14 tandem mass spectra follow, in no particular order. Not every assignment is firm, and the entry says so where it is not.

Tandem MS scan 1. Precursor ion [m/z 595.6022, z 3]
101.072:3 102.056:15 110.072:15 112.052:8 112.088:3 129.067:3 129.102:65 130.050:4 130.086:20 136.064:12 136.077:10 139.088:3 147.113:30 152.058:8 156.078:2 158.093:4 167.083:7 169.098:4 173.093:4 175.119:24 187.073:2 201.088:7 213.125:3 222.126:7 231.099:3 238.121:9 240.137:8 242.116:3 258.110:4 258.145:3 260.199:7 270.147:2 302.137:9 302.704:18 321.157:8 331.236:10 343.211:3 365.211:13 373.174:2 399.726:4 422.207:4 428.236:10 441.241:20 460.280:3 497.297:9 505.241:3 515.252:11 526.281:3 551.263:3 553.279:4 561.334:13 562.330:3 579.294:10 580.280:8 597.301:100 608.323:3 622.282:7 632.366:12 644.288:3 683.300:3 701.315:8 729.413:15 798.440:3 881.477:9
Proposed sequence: KEEGAEGSTS(+79.97)PATEALK 0.85 or KEEGAEGS(+79.97)TSPATEALK 0.05
The fragments leave the site open.
Mods: phosphorylation on S10 | Formula: C70H118N19O33P | Bond coverage: 11 of 16 | Residues whose order the peaks leave open: K1-E2, E3-A5, S8-S10
Fragment matches, assuming the first:
- y1, 147.11
- y2, 260.20
- y3, 331.24
- y4, 460.28
- y5, 561.33
- y6, 632.37
- y7, 729.41
- y7²⁺, 365.21
- b2, 258.15
- b5, 515.25
- b6, 644.29
- b7, 701.32
- y1-H2O, 129.10
- y1-NH3, 130.09
- y4-NH3²⁺, 222.13
- y8-H3PO4, 798.44
- y8-H3PO4²⁺, 399.73
- b2-H2O, 240.14
- b7-H2O, 683.30
- internal EGA, 258.11
- internal PAT, 270.15
- internal ATE, 302.14
- internal ATEA, 373.17
- immonium E, 102.06
- y5 iso1, 562.33

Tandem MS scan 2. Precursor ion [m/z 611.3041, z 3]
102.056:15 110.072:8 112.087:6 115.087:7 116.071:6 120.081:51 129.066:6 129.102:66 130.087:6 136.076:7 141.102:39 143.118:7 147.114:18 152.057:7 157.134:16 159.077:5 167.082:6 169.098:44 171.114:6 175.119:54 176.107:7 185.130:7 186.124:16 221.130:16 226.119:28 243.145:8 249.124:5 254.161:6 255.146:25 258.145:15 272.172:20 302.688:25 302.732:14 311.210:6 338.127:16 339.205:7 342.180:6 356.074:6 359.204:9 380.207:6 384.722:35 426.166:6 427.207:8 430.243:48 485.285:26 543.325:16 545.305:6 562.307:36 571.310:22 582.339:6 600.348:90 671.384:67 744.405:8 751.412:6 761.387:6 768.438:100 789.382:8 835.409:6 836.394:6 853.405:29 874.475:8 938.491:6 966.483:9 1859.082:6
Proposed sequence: LGKGPSS(+79.97)DELPAGLASPR 0.55 or LGKGPS(+79.97)SDELPAGLASPR 0.45
The fragments leave the site open.
Fragment matches, assuming the first:
- y1, 175.12
- y2, 272.17
- y3, 359.20
- y4, 430.24
- y5, 543.33
- y6, 600.35
- y7, 671.38
- y8, 768.44
- y8²⁺, 384.72
- b2, 171.11
- y2-H2O, 254.16
- y2-NH3, 255.15
- y3-NH3, 342.18
- y6-H2O, 582.34
- y8-NH3, 751.41
- b3-H2O²⁺, 141.10
- b4-NH3, 339.21
- b9-H3PO4, 853.41
- b9-H3PO4²⁺, 427.21
- b10-H3PO4, 966.48
- a2, 143.12
- internal AG, 129.07
- internal LA-CO, 157.13
- internal AS, 159.08
- internal PA, 169.10
- internal LA, 185.13
- internal GK, 186.12
- internal PAG, 226.12
- internal GKG, 243.15
- immonium E, 102.06
- immonium R-NH3, 112.09

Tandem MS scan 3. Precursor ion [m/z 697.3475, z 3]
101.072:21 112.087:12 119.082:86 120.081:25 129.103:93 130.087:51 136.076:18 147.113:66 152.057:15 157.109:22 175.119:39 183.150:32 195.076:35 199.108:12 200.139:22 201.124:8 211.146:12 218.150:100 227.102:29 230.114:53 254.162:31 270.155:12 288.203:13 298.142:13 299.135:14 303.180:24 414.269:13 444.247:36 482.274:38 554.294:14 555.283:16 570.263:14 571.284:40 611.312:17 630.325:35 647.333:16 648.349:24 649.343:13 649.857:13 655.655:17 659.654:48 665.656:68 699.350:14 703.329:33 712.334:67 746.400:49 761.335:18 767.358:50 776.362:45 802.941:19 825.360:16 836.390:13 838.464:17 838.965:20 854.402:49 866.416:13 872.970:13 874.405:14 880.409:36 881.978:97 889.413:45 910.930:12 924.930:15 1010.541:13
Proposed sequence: TQSAIPRPLSEIS(+79.97)PTEQR 0.75 or TQSAIPRPLS(+79.97)EISPTEQR 0.25
The fragments leave the site open.
Fragment matches, assuming the first:
- y1, 175.12
- y2, 303.18
- y5, 630.33
- b2, 230.11
- y1-H2O, 157.11
- y6-H3PO4, 699.35
- y10-H3PO4²⁺, 571.28
- y13-H3PO4²⁺, 746.40
- y14-H3PO4²⁺, 802.94
- y15-H3PO4²⁺, 838.46
- y16-H3PO4²⁺, 881.98
- b3-H2O, 299.14
- immonium Q, 101.07
- immonium R-NH3, 112.09
- y15-H3PO4²⁺ iso1, 838.97

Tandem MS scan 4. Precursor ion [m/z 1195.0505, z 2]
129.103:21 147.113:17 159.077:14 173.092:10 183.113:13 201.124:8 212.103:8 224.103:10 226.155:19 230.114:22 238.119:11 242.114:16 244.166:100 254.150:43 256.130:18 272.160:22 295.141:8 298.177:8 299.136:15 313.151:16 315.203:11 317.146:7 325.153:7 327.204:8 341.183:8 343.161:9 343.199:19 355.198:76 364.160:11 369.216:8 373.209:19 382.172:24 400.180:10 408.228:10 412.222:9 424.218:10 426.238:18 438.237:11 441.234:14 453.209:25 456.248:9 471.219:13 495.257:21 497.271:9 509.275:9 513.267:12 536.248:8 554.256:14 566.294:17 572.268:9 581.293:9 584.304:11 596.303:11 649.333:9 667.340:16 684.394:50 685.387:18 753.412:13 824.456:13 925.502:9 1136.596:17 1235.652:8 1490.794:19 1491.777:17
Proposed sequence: unidentified

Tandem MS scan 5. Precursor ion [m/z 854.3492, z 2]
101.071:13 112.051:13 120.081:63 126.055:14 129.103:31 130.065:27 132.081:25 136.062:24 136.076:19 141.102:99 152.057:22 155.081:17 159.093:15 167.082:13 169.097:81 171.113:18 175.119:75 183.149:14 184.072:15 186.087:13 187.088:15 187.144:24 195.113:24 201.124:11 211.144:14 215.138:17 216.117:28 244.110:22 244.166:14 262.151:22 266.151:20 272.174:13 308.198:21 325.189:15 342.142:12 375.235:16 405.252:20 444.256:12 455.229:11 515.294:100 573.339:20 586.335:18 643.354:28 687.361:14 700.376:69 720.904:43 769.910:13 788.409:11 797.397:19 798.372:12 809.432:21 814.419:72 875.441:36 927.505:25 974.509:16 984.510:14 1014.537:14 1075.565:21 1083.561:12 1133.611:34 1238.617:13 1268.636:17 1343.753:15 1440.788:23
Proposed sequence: GWGGAS(+79.97)SLNGGAAS(+79.97)SLR 0.90 or GWGGAS(+79.97)SLNGGAASS(+79.97)LR 0.05
The fragments leave the site open.
Mods: phosphorylation on S6 and phosphorylation on S14 | Formula: C64H104N22O29P2 | Bond coverage: 4 of 16 | Residues whose order the peaks leave open: G1-W2, G3-N9, G10-S14, S15-L16
Fragment matches, assuming the first:
- y1, 175.12
- y3, 375.24
- y8, 798.37
- b2, 244.11
- y4-H3PO4, 444.26
- y5-H3PO4, 515.29
- y6-H3PO4, 586.34
- y7-H3PO4, 643.35
- y8-H3PO4, 700.38
- y9-H3PO4, 814.42
- y10-H3PO4, 927.51
- y11-H3PO4, 1014.54
- a2, 216.12
- internal GGA, 186.09
- immonium W, 159.09

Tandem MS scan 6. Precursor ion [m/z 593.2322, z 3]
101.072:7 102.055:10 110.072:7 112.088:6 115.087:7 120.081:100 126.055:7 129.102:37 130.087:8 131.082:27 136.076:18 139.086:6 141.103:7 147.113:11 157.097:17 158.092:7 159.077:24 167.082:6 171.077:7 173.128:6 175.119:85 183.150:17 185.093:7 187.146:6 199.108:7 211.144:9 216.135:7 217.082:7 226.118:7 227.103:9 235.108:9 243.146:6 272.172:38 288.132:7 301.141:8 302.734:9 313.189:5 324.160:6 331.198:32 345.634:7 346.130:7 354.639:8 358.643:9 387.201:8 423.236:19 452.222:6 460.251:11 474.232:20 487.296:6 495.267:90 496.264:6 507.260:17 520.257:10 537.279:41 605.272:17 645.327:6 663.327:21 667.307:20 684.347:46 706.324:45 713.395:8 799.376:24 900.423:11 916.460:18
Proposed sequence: QS(+79.97)SNTS(+79.97)LTDFNTFR 0.25 or QS(+79.97)S(+79.97)NTSLTDFNTFR 0.20 or QS(+79.97)SNT(+79.97)SLTDFNTFR 0.15 or QSS(+79.97)NTS(+79.97)LTDFNTFR 0.15
The fragments leave the site open.
Fragment matches, assuming the first:
- y1, 175.12
- y3, 423.24
- y4, 537.28
- y5, 684.35
- y6, 799.38
- y7, 900.42
- y8²⁺, 507.26
- y1-NH3, 158.09
- y4-NH3, 520.26
- a1, 101.07
- immonium R-NH3, 112.09
- immonium F, 120.08

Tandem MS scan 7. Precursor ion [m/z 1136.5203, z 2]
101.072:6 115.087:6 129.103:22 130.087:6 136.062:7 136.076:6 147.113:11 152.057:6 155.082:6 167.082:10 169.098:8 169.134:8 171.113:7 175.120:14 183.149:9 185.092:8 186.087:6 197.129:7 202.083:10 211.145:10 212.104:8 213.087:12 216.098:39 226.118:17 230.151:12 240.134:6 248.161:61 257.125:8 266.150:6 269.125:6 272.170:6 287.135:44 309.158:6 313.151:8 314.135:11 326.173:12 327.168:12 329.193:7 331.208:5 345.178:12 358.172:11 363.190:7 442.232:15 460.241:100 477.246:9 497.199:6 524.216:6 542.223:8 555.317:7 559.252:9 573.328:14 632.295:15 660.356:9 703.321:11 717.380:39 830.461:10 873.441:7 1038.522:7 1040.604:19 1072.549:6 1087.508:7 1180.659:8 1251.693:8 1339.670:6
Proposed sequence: no reliable match

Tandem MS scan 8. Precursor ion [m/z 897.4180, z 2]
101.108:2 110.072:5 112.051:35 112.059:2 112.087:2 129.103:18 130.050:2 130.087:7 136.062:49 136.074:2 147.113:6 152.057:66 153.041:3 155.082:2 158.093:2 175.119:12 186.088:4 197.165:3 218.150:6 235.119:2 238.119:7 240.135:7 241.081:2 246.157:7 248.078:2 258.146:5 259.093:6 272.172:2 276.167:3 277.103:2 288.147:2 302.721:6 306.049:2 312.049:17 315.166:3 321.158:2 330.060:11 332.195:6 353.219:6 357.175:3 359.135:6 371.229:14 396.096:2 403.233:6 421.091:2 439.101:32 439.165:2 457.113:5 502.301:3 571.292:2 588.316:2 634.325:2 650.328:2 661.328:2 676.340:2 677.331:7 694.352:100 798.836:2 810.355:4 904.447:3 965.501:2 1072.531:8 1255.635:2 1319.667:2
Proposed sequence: KELPSS(+79.97)PAATDDVANAK 0.75 or KELPS(+79.97)SPAATDDVANAK 0.20
The fragments leave the site open.
Fragment matches, assuming the first:
- y1, 147.11
- y2, 218.15
- y3, 332.20
- y4, 403.23
- y5, 502.30
- y9, 904.45
- y11, 1072.53
- b2, 258.15
- b3, 371.23
- y1-H2O, 129.10
- y1-NH3, 130.09
- y3-NH3, 315.17
- b2-H2O, 240.14
- b3-H2O, 353.22
- a1, 101.11

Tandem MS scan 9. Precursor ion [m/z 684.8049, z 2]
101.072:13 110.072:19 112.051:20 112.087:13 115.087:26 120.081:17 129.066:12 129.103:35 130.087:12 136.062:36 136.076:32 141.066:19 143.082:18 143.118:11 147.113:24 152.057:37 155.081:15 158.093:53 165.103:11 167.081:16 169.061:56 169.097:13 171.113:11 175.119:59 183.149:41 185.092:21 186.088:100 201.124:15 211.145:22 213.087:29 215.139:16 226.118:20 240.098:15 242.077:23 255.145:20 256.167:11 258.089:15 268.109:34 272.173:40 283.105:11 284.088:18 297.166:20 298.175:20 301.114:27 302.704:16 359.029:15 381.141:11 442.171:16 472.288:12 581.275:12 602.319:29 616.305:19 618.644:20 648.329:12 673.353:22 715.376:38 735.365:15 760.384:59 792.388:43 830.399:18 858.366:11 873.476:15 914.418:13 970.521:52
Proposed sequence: NADPLSAGS(+79.97)DTLK 0.75 or NADPLSAGSDT(+79.97)LK 0.25
The fragments leave the site open.
Fragment matches, assuming the first:
- y1, 147.11
- y8, 858.37
- b2, 186.09
- b3, 301.11
- y1-H2O, 129.10
- y1-NH3, 130.09
- y6-H3PO4, 602.32
- y7-H3PO4, 673.35
- y8-H3PO4, 760.38
- y9-H3PO4, 873.48
- y10-H3PO4, 970.52
- b2-NH3, 169.06
- b3-H2O, 283.11
- b3-NH3, 284.09
- b4-NH3, 381.14
- b6-NH3, 581.28
- a2, 158.09
- internal PLS, 298.18

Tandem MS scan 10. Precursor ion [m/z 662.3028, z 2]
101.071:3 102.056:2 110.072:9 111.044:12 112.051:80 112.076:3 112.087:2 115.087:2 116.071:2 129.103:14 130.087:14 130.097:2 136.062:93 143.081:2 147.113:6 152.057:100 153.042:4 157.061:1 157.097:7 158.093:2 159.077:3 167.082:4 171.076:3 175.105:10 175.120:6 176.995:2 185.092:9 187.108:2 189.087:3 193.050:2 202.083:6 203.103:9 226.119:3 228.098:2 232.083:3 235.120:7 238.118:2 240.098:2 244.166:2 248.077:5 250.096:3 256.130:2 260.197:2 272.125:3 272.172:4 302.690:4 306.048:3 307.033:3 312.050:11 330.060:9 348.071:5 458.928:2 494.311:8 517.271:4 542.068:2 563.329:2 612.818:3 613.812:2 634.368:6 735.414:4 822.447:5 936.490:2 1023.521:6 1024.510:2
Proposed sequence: TTSNSTAS(+79.97)PHIK 0.95
Mods: phosphorylation on S8 | Formula: C51H87N16O23P | Bond coverage: 4 of 11 | Residues whose order the peaks leave open: S3-S8, P9-H10
Fragment matches:
- y1, 147.11
- y2, 260.20
- y4, 494.31
- b2, 203.10
- y1-H2O, 129.10
- y1-NH3, 130.09
- y5-H3PO4, 563.33
- y6-H3PO4, 634.37
- y7-H3PO4, 735.41
- y8-H3PO4, 822.45
- y9-H3PO4, 936.49
- y10-H3PO4, 1023.52
- b2-H2O, 185.09
- b3-H2O, 272.13
- a2, 175.11
- immonium H, 110.07
- y10-H3PO4 iso1, 1024.51

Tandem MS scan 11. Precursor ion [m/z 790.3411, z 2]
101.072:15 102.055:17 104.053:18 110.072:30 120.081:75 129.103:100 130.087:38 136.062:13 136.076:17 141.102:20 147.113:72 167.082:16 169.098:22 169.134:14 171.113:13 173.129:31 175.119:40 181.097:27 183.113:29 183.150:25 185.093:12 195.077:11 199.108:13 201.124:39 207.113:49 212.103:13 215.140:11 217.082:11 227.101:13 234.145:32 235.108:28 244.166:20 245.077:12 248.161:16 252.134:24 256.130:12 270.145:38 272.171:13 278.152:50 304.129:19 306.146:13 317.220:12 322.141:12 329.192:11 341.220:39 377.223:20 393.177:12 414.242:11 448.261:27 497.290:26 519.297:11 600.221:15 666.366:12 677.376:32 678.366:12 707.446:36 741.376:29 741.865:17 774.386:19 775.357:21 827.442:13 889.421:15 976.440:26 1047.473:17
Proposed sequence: LSSFAS(+79.97)DDSAAAVMK 0.65 or LSSFASDDS(+79.97)AAAVMK 0.30
The fragments leave the site open.
Fragment matches, assuming the first:
- y1, 147.11
- y2, 278.15
- y3, 377.22
- y4, 448.26
- y5, 519.30
- b2, 201.12
- y1-H2O, 129.10
- y1-NH3, 130.09
- y8-H2O, 774.39
- y10-H3PO4, 976.44
- y11-H3PO4, 1047.47
- b2-H2O, 183.11
- b3-H2O, 270.15
- a2, 173.13
- internal SSF-H2O, 304.13
- internal SFA, 306.15
- internal SSF, 322.14
- internal SSFA, 393.18
- immonium M, 104.05
- immonium F, 120.08

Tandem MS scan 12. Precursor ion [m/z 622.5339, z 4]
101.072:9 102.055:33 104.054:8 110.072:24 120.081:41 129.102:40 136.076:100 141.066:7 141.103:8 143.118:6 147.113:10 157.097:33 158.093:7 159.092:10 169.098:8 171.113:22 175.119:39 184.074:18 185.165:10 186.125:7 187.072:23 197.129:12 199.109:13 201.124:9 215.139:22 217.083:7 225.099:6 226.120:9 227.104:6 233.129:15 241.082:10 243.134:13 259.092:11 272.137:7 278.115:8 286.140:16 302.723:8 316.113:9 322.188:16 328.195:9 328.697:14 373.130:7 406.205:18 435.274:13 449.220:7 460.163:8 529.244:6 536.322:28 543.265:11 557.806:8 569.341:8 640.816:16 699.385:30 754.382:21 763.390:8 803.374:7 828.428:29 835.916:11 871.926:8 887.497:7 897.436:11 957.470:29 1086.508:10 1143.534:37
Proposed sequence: no peptide assigned

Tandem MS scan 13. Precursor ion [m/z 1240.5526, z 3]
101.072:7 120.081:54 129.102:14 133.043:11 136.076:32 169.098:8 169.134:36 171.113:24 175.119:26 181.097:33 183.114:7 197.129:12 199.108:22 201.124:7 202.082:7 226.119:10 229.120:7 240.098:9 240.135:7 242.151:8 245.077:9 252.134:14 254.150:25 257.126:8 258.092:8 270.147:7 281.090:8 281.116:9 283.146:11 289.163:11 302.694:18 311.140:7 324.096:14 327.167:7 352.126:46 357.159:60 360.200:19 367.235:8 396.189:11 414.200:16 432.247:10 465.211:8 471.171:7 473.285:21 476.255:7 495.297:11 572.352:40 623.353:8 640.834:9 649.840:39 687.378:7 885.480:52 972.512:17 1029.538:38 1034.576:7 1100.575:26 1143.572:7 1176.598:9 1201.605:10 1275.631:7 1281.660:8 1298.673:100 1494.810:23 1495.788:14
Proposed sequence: S(+79.97)LALQQNSDQEGMNSAFYC(+57.02)PVPTAGSPTDVLANR picked at isotope +1 0.30 or S(+79.97)LALQQNSDQEGMN(+0.98)SAFYC(+57.02)PVPTAGSPTDVLANR 0.30 or S(+79.97)LALQQN(+0.98)SDQEGMNSAFYC(+57.02)PVPTAGSPTDVLANR 0.25 or S(+79.97)LALQQNSDQ(+0.98)EGMNSAFYC(+57.02)PVPTAGSPTDVLANR 0.05
Deamidation and a 13C precursor both add about 1 Da.
Fragment matches, assuming the first:
- y1, 175.12
- y2, 289.16
- y3, 360.20
- y4, 473.29
- y5, 572.35
- y6, 687.38
- y8, 885.48
- y9, 972.51
- y10, 1029.54
- y11, 1100.58
- y12, 1201.61
- y13, 1298.67
- y13²⁺, 649.84
- y15, 1494.81
- b2, 281.09
- b3, 352.13
- b4, 465.21
- y13-NH3, 1281.66
- y13-H2O²⁺, 640.83
- b2-H3PO4, 183.11
- b3-H3PO4, 254.15
- b4-H3PO4, 367.24
- b5-H3PO4, 495.30
- b6-H3PO4, 623.35
- internal PV-CO, 169.13
- internal PT-CO, 171.11
- internal PT-H2O, 181.10
- internal PV, 197.13
- internal PT, 199.11
- internal NS, 202.08
- internal LQ, 242.15
- internal PTA-H2O, 252.13
- internal QQ, 257.13
- internal C(+57.02)P, 258.09
- internal PTA, 270.15
- internal FY-CO, 283.15
- internal FY, 311.14
- internal YC(+57.02), 324.10
- internal PTAG, 327.17
- internal C(+57.02)PV, 357.16
- internal PTAGS, 414.20
- internal FYC(+57.02), 471.17
- immonium Q, 101.07
- immonium F, 120.08
- immonium C(cam), 133.04
- immonium Y, 136.08

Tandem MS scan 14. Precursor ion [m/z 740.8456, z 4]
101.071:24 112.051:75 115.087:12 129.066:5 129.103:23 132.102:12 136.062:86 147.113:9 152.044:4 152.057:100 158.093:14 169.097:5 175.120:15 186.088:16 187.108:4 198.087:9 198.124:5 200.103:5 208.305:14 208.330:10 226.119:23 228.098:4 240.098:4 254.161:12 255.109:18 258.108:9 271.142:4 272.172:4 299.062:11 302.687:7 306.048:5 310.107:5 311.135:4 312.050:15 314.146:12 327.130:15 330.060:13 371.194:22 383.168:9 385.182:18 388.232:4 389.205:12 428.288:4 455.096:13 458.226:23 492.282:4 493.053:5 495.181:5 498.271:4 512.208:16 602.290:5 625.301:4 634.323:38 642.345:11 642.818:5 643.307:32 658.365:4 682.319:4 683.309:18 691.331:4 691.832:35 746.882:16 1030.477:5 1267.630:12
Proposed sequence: unknown

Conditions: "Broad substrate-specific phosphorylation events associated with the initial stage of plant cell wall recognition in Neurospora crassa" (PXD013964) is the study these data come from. The sample was sourced from Neurospora crassa. Acquired on Q Exactive.